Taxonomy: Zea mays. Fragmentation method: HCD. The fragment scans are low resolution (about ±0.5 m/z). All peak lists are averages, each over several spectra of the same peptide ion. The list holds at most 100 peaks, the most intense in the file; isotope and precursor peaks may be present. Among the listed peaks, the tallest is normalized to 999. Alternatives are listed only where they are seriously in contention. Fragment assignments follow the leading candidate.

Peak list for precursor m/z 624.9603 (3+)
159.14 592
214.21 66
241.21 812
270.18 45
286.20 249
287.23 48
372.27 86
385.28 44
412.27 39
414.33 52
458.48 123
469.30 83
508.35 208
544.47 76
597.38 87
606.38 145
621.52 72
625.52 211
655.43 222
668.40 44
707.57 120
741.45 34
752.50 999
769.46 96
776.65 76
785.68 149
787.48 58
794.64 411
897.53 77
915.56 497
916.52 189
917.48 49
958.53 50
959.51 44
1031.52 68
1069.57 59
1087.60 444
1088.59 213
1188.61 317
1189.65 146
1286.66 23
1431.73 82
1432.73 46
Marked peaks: y4 = 508.35, y5 = 655.43, y6 = 752.50, y7 = 915.56, y7^2 = 458.48, y9 = 1087.60, y9^2 = 544.47, y10 = 1188.61, y13 = 1431.73, y15^2 = 794.64, b2 = 286.20, b10 = 958.53, y7-H2O = 897.53, y9-H2O = 1069.57, y11-H2O^2 = 621.52, y13-H2O^2 = 707.57, y15-H2O^2 = 785.68, b6-NH3 = 597.38, b7-NH3 = 668.40, a4 = 414.33, W immonium = 159.14, y7 13C = 916.52, y9 13C = 1088.59, y10 13C = 1189.65, y13 13C = 1432.73
Matches:
#1 WVGVGDATGDYPFSHHK [secure]
Molecular formula: C86H117N23O25 | Intensity explained: 73% | Bond coverage: 8 of 16